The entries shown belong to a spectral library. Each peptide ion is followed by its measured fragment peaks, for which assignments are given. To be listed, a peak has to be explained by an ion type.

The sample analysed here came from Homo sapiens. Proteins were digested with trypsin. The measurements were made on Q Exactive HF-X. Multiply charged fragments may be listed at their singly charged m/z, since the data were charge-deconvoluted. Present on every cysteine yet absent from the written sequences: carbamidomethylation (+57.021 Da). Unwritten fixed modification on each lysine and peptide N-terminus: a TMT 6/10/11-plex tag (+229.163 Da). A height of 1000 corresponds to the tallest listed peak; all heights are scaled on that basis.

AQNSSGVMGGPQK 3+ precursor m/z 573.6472
pk 101.071 174 immonium Q
pk 104.053 213 immonium M
pk 155.082 106 internal-GP
pk 226.119 94 internal-PQ
pk 230.171 1000 whole tag
pk 301.209 90 b1
pk 376.277 832 y1
pk 429.267 200 b2
pk 487.309 234 y2-NH3
pk 504.336 412 y2
pk 543.311 179 b3
pk 584.362 177 y3-NH3
pk 601.388 907 y3
pk 630.343 105 b4
pk 658.410 225 y4
pk 715.432 413 y5
pk 717.374 175 b5
pk 746.402 86 a6
pk 756.385 169 b6-H2O
pk 774.396 955 b6
pk 845.470 126 a7
pk 846.473 266 y6
pk 873.465 153 b7
Certainty: secure, 99%

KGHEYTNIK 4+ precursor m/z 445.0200
pk 102.055 167 immonium E
pk 110.072 119 immonium H
pk 136.076 528 immonium Y
pk 230.171 380 whole tag
pk 304.189 63 b4³⁺
pk 376.277 861 y1
pk 455.780 399 b4²⁺
pk 489.361 173 y2
pk 586.378 85 y3-NH3
pk 603.406 110 y3
pk 616.456 42 a2
pk 644.451 142 b2
pk 687.426 55 y4-NH3
pk 704.452 35 y4
pk 753.516 747 a3
pk 781.511 1000 b3
pk 1045.622 115 a5
pk 1073.617 166 b5
pk 1156.656 103 b6-H2O
pk 1288.708 131 b7
Certainty: secure, 99%